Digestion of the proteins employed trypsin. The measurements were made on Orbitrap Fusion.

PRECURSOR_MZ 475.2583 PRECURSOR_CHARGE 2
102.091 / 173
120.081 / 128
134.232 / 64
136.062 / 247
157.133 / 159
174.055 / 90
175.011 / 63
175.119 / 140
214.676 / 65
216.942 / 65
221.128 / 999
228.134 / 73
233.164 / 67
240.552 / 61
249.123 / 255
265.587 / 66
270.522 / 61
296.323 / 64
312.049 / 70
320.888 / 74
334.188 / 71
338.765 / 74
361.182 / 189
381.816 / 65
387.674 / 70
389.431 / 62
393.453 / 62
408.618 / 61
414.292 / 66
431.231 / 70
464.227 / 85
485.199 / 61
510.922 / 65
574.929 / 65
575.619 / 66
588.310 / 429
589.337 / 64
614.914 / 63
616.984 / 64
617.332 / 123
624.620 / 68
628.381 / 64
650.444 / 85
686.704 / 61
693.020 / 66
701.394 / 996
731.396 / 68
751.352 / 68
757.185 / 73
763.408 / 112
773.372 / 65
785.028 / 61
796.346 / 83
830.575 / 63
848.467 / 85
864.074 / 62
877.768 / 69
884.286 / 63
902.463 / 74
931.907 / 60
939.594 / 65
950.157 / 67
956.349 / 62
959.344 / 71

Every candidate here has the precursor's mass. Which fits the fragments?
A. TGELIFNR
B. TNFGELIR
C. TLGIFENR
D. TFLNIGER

Answer: D
b and y ions matched in the spectrum: 2 for A, 2 for B, 2 for C and 7 for D.

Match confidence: very strong, 99%
Peak labels:
ion	m/z
imm F	120.08
y1	175.12
a2	221.13
int. LN	228.13
b2	249.12
y3	361.18
y5	588.31
b5	589.34
y6	701.39
y7	848.47